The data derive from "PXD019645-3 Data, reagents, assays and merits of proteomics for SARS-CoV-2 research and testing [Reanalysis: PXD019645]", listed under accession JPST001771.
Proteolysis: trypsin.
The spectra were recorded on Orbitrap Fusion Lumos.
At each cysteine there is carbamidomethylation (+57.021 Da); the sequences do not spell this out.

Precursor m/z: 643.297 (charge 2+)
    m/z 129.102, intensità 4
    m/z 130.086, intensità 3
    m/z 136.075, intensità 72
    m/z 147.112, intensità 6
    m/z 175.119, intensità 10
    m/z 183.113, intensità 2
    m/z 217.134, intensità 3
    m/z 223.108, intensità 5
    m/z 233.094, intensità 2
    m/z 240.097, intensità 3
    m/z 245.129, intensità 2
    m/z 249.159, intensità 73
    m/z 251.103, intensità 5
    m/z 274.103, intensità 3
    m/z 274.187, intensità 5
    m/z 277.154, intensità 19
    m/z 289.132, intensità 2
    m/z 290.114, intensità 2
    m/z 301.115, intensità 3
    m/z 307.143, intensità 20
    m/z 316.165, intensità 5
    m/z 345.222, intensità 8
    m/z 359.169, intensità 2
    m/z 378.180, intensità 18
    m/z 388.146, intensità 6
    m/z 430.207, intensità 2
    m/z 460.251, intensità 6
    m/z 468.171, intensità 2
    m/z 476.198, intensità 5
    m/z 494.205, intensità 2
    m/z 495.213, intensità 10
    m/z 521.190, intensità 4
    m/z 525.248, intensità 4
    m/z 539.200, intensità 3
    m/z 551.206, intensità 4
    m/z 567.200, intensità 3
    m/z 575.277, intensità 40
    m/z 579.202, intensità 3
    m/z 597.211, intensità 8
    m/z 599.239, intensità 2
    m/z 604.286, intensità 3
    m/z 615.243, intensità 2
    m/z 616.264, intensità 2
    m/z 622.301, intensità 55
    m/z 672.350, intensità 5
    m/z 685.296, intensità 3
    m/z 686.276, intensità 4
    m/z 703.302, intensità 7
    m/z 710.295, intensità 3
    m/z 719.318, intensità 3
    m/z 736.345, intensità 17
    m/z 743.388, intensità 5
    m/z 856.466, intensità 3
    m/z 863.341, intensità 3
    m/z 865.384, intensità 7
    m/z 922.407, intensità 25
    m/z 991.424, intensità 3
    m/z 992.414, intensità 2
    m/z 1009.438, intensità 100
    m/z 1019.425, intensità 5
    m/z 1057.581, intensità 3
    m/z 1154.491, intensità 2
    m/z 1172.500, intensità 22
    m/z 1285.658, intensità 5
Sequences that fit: {"IYSGENPFACK": 0.99}
PTMs: only the fixed ones
Elemental formula: C57H84N14O18S
Monoisotopic mass: 1284.5809 Da
Matched intensity: 75%
Backbone bonds with an ion: 10 of 10
Precursor neutral mass: 1284.579 Da
Order not fixed by the main ion series: none
Peaks accounted for:
  1009.438 y9
  249.159 a2
  136.075 imm Y
  622.301 y5
  922.407 y8
  1172.500 y10
  307.143 y2
  277.154 b2
  378.180 y3
  736.345 y6
  865.384 y7
  388.146 internal SGEN
  147.112 y1
  476.198 internal PFAC
  316.165 internal PFA
  251.103 internal YS
  223.108 internal YS-CO
  525.248 y4
  129.102 y1-H2O
  991.424 y9-H2O
  274.103 internal SGE
  217.134 internal PF-CO
  301.115 internal GEN
  719.318 y6-NH3
  130.086 y1-NH3
  290.114 y2-NH3
  289.132 y2-H2O
  359.169 internal NPF
  430.207 internal NPFA
  245.129 internal PF
  992.414 y9-NH3
  1154.491 y10-H2O